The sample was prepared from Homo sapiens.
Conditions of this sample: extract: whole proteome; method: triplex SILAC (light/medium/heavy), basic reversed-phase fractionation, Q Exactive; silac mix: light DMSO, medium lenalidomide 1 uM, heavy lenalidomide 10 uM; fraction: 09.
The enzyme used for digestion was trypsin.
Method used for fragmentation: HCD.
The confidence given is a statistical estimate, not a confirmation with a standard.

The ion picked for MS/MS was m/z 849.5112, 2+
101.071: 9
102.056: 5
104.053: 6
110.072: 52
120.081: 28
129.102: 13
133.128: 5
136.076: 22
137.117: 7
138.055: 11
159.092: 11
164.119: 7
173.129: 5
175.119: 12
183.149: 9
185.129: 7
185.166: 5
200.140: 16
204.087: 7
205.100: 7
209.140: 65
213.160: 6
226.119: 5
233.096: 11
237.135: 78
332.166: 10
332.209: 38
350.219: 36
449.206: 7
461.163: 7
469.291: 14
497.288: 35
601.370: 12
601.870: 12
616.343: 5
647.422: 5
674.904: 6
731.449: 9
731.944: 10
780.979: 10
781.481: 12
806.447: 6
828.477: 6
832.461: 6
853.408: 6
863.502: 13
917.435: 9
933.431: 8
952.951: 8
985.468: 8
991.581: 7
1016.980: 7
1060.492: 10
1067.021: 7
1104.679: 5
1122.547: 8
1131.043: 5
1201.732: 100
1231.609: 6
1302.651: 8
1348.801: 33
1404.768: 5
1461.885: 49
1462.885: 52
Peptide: HVLFPLKSEFVILR
Reliability: confident
Lower-ranked matches: n/a
Modifications: none; Molecular formula: C83H132N20O18; Calculated monoisotopic mass: 1697.0028 Da
Assignments:
| m/z | ion |
|---|---|
| 102.056 | imm(E) |
| 110.072 | imm(H) |
| 120.081 | imm(F) |
| 175.119 | y1 |
| 185.166 | internal VL-CO |
| 209.140 | a2 |
| 213.160 | internal VL |
| 237.135 | b2 |
| 332.209 | b3-H2O |
| 350.219 | b3 |
| 469.291 | a4 |
| 497.288 | b4 |
| 601.370 | y10^2 |
| 601.870 | y10^2 M+1 |
| 647.422 | y5 |
| 674.904 | y11^2 |
| 731.449 | y12^2 |
| 731.944 | y12^2 M+1 |
| 780.979 | y13^2 |
| 781.481 | y13^2 M+1 |
| 863.502 | y7 |
| 1104.679 | y9 |
| 1201.732 | y10 |
| 1348.801 | y11 |
| 1461.885 | y12 |
| 1462.885 | y12 M+1 |